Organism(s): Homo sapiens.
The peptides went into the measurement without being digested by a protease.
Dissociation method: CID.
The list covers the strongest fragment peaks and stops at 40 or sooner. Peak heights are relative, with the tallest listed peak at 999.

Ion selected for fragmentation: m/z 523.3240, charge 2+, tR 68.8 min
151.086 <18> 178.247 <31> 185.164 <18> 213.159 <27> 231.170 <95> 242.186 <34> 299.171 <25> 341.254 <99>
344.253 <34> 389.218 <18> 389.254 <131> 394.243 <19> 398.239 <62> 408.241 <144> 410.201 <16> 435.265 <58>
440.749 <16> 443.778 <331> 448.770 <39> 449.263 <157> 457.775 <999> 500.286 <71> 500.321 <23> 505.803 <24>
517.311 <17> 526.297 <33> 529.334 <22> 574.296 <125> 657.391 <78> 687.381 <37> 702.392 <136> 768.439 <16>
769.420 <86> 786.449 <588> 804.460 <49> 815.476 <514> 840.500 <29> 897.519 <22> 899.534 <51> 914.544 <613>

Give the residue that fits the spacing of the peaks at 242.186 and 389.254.
A residue mass of 147.068, that of phenylalanine (F), matches the observed gap of 147.068.

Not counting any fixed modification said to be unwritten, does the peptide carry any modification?
No reportable modification.

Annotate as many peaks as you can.
y2 +VL at 231.170, y3 +L at 344.253, y5 +GQ at 529.334, y6 +Q at 657.391, y7 +F at 804.460, b2 +KL at 242.186, b3 +F at 389.254, b4 +Q at 517.311, b6 +GQ at 702.392, b7 +L at 815.476, b7²⁺ at 408.241, b8 +V at 914.544, b8²⁺ at 457.775, y2-H2O at 213.159, b4-NH3 at 500.286, b8-NH3 at 897.519, b8-H2O²⁺ at 448.770, b8-NH3²⁺ at 449.263, int(GQL) at 299.171, int(LFQ) at 389.218, int(GQLV) at 398.239

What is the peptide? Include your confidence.
KLFQGQLVL
P(correct): 99%

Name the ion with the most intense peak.
The annotation at m/z 457.775 is b8²⁺, which stands for the first 8 residues (KLFQGQLV), charge 2+.

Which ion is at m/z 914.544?
m/z 914.544 represents b8, namely the first 8 residues (KLFQGQLV), charge 1+.

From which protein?
Ubiquitin carboxyl-terminal hydrolase 1 (USP1, O94782), residues 428 to 436.

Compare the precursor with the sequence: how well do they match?
With a calculated m/z of 523.3239, the error comes to +0.3 ppm.